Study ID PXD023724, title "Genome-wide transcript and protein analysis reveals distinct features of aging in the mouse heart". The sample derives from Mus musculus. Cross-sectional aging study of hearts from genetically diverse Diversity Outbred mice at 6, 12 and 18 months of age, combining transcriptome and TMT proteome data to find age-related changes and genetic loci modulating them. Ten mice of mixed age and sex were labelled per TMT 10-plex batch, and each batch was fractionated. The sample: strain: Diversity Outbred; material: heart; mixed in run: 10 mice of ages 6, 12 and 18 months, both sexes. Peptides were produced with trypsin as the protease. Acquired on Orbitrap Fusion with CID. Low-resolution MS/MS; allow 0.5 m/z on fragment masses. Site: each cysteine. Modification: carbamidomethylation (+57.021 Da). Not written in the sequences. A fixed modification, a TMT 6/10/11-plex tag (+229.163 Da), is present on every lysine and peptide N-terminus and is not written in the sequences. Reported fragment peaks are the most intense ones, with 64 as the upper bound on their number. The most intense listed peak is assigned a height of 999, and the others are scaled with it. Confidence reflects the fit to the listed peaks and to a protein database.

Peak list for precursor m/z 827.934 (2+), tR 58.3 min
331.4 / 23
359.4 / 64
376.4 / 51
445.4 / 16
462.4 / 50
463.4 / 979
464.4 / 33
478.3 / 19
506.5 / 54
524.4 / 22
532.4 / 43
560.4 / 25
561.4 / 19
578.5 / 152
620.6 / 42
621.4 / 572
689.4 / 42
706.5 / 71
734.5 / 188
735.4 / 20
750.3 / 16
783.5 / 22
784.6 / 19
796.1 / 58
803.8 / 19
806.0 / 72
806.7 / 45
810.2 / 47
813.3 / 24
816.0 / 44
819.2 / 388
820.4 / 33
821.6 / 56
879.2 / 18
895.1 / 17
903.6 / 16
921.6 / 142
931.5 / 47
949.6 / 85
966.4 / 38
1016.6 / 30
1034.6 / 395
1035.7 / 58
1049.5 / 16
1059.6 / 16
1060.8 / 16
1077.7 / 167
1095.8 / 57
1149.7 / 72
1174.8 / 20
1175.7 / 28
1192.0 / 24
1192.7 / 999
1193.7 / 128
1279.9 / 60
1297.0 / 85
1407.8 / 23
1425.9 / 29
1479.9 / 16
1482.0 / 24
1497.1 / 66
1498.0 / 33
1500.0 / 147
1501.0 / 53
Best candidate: EFDISQQN[Deamidated]SK
Confidence in the match: confident
Close rivals: none found
Matched intensity: 78%
From protein: Myosin-6 (Myh6, Q02566)
Species: Mus musculus
Neutral mass: 1653.853 Da
Stretches of unproven order: none
Marked peaks: 376.4 [y1 +K] | 463.4 [y2 +S] | 578.5 [y3 +N[Deamidated]] | 921.6 [y6 +SQQ] | 1034.6 [y7 +I] | 1149.7 [y8 +D] | 1297.0 [y9 +F] | 506.5 [b2 +EF] | 621.4 [b3 +D] | 734.5 [b4 +I] | 821.6 [b5 +S] | 949.6 [b6 +Q] | 1077.7 [b7 +Q] | 1192.7 [b8 +N[Deamidated]] | 445.4 [y2-H2O] | 560.4 [y3-H2O] | 689.4 [y4-NH3] | 903.6 [y6-H2O] | 1016.6 [y7-H2O] | 931.5 [b6-H2O] | 1174.8 [b8-H2O] | 1175.7 [b8-NH3] | 331.4 [a1] | 819.2 [precursor-H2O++] | 464.4 [y2 isotope] | 735.4 [b4 isotope] | 1035.7 [y7 isotope] | 1193.7 [b8 isotope]